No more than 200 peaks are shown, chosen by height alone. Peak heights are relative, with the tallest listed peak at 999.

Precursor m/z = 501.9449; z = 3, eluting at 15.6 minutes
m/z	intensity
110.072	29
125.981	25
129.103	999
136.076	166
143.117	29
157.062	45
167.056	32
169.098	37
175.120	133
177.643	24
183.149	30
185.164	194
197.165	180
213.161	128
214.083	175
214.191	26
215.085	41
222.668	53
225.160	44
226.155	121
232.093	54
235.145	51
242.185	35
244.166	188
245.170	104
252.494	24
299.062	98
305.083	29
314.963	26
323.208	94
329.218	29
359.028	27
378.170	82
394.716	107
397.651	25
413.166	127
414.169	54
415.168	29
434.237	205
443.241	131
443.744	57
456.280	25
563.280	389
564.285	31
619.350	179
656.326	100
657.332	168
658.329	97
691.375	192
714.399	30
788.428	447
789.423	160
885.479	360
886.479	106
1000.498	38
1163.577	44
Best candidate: KIVYDPPKESATR
Probability: 0.99
Other candidates: none in contention
Mods: none; Matched intensity: 50%; Cleavages seen: 9 of 12; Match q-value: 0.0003; Protein match: quinol--cytochrome-c reductase (SMACR_08476, A0A8S8ZGR1); Location: 308-320; Organism: Sordaria macrospora
Peak annotations: 788.428 (y_7), 563.280 (y_5), 885.479 (y_8), 434.237 (y_4), 185.164 (int(IV-CO)), 691.375 (y_6), 619.350 (b_5), 136.076 (immonium Y), 175.120 (y_1), 443.241 (y_8 2+), 213.161 (int(IV)), 226.155 (int(PK)), 394.716 (y_7 2+), 886.479 (y_8 M+1), 323.208 (int(PPK)), 443.744 (y_8 2+ M+1), 1163.577 (y_10), 225.160 (b_2-NH3), 1000.498 (y_9), 242.185 (b_2), 564.285 (y_5 M+1), 214.191 (a_2)

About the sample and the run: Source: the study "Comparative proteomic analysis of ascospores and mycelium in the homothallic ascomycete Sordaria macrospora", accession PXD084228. Source species: Sordaria macrospora. The protein sample was treated with trypsin for digestion. Instrument and fragmentation method: Q Exactive HF, HCD.